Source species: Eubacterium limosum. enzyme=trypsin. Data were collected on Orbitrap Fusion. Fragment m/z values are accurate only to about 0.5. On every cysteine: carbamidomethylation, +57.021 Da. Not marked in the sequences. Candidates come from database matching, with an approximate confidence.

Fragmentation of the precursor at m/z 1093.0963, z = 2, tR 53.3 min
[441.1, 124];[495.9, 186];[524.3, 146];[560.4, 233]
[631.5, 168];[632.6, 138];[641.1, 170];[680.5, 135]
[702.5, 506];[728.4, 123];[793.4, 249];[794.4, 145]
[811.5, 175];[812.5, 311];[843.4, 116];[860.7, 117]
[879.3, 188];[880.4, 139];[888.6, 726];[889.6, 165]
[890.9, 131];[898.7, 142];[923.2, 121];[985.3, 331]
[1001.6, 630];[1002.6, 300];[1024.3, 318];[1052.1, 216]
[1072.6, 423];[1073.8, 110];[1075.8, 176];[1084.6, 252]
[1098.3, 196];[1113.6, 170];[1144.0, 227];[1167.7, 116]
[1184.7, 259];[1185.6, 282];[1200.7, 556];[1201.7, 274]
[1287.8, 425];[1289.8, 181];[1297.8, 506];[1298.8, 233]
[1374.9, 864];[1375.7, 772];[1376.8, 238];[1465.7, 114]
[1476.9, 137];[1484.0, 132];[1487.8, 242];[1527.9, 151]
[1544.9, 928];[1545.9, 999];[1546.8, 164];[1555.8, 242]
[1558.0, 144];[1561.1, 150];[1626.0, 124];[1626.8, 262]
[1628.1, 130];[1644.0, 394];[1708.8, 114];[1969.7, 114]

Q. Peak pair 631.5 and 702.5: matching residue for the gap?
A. gap=71.0; residue=alanine (A); residue mass=71.0

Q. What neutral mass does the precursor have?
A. M = (m/z − 1.00728) × 2 = 2184.178 Da.

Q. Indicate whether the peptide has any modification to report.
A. No, none.

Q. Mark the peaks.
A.
524.3 → b5-H2O
560.4 → y5
631.5 → y6
680.5 → b7-H2O
702.5 → y7
793.4 → b8-H2O
794.4 → b8-H2O M+1
811.5 → b8
879.3 → y18++
888.6 → y8
889.6 → y8 M+1
898.7 → b9
1001.6 → y9
1002.6 → y9 M+1
1072.6 → y10
1113.6 → b12
1184.7 → b13
1200.7 → y12
1201.7 → y12 M+1
1287.8 → y13
1297.8 → b14
1298.8 → b14 M+1
1374.9 → y14
1375.7 → y14 M+1
1465.7 → b15-H2O
1487.8 → y15
1527.9 → y16-NH3
1544.9 → y16
1545.9 → y16 M+1
1626.0 → b17 or y17-H2O
1644.0 → y17

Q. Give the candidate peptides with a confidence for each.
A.
1. EEGLLVGISSGAALWAATQLAK, probability 99%

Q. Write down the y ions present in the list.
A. y5, y6, y7, y8, y9, y10, y12, y13, y14, y15, y16, y17 and y18.

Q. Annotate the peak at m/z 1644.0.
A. Peak at m/z 1644.0, assigned y17: the last 17 residues (VGISSGAALWAATQLAK), charge 1+.